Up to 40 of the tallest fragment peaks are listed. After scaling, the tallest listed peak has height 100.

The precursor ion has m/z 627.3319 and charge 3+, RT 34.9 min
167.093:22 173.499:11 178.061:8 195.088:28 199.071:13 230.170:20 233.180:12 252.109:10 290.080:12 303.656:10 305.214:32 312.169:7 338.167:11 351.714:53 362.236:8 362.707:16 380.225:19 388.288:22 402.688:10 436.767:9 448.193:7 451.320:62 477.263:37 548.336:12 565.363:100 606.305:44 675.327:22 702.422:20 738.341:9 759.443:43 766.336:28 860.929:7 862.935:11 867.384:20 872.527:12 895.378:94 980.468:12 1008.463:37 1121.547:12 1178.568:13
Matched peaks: internal GH-CO = 167.093, internal GH = 195.088, internal HN = 252.109, internal EC[Carbamidomethyl] = 290.080, tag ion = 305.214, y3^2 = 351.714, b1 = 362.236, y4^2 = 380.225, y5^2 = 436.767, y1 = 451.320, b2 = 477.263, y2-NH3 = 548.336, y2 = 565.363, b3 = 606.305, y3 = 702.422, a4 = 738.341, y4 = 759.443, b4 = 766.336, a5 = 867.384, y5 = 872.527, b5 = 895.378, a6 = 980.468, b6 = 1008.463, b7 = 1121.547, b8 = 1178.568
Ranked matches:
* [TMTpro]-GDEC[Carbamidomethyl]ELLGHNK[TMTpro] (0.99)
Modified residues: a TMTpro tag on the N-terminus, carbamidomethylation on C4 and a TMTpro tag on K11; Calculated monoisotopic mass: 1878.9755 Da; Precursor error: -0.9 ppm; Intensity explained: 80%; Bond coverage: 10 of 10; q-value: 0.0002; From protein: Elongation factor Tu, mitochondrial (Tufm, P85834); Protein positions: 287-297; Species: Rattus norvegicus; Measured neutral mass: 1878.974 Da

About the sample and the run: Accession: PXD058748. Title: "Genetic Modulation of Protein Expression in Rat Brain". Sample source (organism): Rattus norvegicus. Brain proteomes of two parental rat strains and 29 HXB/BXH recombinant inbred strains were profiled by TMT-based proteomics to map genetic regulation of protein expression. Runs are fractions of pooled TMT-labelled samples, so individual strains are mixed within each run. Experimental condition: material: whole brain. The proteins underwent trypsin digestion. Setup: Orbitrap Fusion, HCD.